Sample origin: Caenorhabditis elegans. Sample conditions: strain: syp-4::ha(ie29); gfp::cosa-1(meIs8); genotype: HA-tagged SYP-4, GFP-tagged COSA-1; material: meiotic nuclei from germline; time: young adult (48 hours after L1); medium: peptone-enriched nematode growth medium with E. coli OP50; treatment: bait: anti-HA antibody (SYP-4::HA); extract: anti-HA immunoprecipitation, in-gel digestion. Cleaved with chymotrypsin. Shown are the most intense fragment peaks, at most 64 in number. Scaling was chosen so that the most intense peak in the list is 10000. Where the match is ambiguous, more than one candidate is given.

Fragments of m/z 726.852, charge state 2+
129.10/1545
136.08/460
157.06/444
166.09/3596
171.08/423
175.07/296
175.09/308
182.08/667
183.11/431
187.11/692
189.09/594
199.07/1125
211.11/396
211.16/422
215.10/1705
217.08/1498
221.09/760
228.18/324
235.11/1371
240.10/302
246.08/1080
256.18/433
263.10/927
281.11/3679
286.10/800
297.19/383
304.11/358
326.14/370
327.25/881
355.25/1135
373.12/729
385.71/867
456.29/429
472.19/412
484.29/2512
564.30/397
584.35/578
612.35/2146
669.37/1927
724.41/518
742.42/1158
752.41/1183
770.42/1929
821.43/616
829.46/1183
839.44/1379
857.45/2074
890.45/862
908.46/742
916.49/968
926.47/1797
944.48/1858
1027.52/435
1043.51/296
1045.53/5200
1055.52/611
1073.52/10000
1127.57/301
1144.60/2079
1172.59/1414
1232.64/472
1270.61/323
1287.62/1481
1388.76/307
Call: RVVEQGTSSEVDF, 0.99
Modifications: none | Theoretical neutral mass: 1451.6892 Da | Source protein: Translocon-associated protein subunit alpha (trap-1, Q95XT5) | Neutral mass: 1451.689 Da | Cleavage: one end was not made by the enzyme | Stretches of unproven order: R1-V2
Fragment assignments:
mz,ion
157.06,internal SS-H2O
166.09,y1
171.08,internal TS-H2O
175.07,internal SS
187.11,internal VD-CO
189.09,internal TS
199.07,internal SE-H2O
215.10,internal VD
217.08,internal SE
228.18,a2
256.18,b2
263.10,y2-H2O
281.11,y2
286.10,internal SSE-H2O
304.11,internal SSE
327.25,a3
355.25,b3
385.71,b7^2+
456.29,a4
484.29,b4
584.35,a5
612.35,b5
669.37,b6
742.42,a7
752.41,b7-H2O
770.42,b7
829.46,a8
839.44,b8-H2O
857.45,b8
916.49,a9
926.47,b9-H2O
944.48,b9
1045.53,a10
1055.52,b10-H2O
1073.52,b10
1144.60,a11
1172.59,b11
1287.62,b12